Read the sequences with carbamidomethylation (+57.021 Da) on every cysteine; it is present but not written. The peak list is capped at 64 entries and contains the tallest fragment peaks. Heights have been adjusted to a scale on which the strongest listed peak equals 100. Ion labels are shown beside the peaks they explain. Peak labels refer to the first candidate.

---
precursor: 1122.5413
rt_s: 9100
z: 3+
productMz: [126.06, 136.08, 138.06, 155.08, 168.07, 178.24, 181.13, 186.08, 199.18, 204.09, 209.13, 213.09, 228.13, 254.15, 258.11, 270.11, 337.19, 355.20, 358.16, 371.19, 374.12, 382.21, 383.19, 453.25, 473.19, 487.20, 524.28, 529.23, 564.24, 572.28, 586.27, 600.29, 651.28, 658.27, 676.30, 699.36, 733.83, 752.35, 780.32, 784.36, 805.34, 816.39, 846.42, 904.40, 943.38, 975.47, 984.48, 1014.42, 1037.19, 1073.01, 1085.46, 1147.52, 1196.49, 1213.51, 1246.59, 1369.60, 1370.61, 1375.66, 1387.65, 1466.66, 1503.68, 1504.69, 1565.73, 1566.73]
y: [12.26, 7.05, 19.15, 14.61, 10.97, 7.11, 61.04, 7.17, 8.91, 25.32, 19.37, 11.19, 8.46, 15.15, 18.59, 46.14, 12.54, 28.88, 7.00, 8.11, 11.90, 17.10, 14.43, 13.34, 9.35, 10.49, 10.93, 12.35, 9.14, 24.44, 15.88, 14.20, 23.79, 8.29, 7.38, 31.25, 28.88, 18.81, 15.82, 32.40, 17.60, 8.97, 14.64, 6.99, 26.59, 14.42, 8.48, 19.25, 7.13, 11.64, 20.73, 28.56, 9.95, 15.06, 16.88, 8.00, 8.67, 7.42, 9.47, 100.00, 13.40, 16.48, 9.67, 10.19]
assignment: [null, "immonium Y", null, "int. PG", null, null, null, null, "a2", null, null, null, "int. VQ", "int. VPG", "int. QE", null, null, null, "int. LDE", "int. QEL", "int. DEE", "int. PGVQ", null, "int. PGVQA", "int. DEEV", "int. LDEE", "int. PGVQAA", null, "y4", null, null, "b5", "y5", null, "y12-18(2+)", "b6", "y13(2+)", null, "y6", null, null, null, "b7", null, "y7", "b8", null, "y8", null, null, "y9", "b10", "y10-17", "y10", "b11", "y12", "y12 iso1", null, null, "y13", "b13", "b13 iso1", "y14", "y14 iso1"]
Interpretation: ILDEEVFEGDVQELAIVPGVQAAYESCEQK
Match confidence: 99%
Modifications: only the fixed ones | Elemental formula: C147H229N35O53S | Theoretical neutral mass: 3364.6021 Da | Precursor error: +0.0 ppm | Share of listed intensity explained: 57% | Cleavages seen: 17 of 29 | From protein: Collagen alpha-2(XI) chain (COL11A2, P13942) | Residues: 195-224

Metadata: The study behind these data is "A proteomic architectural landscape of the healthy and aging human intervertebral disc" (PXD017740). The specimen is from Homo sapiens. Experimental condition: material: intervertebral disc; extract: 4M guanidine hydrochloride extract, tryptic peptides; fraction: high pH reversed-phase fraction 2. Digestion: trypsin. Mass spectrometer: Orbitrap Fusion Lumos. Fragmentation method: HCD.